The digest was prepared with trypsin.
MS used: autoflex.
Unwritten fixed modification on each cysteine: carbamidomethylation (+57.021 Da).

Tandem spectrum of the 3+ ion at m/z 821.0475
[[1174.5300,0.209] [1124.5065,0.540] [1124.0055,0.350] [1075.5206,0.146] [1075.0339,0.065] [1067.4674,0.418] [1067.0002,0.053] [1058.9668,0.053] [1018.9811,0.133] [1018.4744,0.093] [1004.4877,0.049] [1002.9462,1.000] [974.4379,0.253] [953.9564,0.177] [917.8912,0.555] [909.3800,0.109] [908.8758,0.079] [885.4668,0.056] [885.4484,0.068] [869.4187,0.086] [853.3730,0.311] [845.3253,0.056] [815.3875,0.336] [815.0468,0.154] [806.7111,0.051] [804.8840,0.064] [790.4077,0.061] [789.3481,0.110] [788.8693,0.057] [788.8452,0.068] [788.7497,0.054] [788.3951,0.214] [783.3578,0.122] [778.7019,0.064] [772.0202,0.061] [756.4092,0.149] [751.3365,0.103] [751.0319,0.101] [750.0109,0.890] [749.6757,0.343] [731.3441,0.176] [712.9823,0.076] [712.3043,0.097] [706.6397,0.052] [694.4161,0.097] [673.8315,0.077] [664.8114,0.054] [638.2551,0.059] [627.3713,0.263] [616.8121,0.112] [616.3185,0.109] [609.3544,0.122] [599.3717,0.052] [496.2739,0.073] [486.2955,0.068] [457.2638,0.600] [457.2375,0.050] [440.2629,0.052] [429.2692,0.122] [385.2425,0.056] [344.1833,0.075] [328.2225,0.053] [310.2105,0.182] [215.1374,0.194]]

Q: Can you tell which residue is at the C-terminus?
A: Lysine, written K.

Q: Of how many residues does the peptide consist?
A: 21 residues.

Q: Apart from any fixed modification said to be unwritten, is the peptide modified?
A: Yes, this peptide carries phosphorylation on S15.

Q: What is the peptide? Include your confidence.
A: LTLEGLEEDDDDRVS(+79.97)PTVLHK (high, 95%)

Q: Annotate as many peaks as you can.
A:
215.1374 → b2
310.2105 → b3-H2O
328.2225 → b3
344.1833 → int TLE
429.2692 → a4
457.2638 → b4
496.2739 → b5-H2O
599.3717 → a6
609.3544 → b6-H2O
616.3185 → y10++
627.3713 → b6
664.8114 → y11-H2O++
673.8315 → y11++
694.4161 → y6
731.3441 → y12++
749.6757 → y19+++
750.0109 → y19+++ 13C
751.3365 → b13++
756.4092 → b7
783.3578 → y20+++
788.3951 → precursor-H3PO4+++
788.8452 → y13++
789.3481 → y13++ 13C
815.0468 → precursor-H2O+++
815.3875 → precursor-NH3+++
853.3730 → y14++
885.4484 → b8
908.8758 → y15-H2O++
909.3800 → y15-NH3++
917.8912 → y15++
953.9564 → y17-H3PO4++
974.4379 → y16++
1002.9462 → y17++
1018.4744 → y18-H3PO4++
1018.9811 → y18-H3PO4++ 13C
1058.9668 → y18-NH3++
1067.4674 → y18++
1075.0339 → y19-H3PO4++
1124.0055 → y19++
1124.5065 → y19++ 13C
1174.5300 → y20++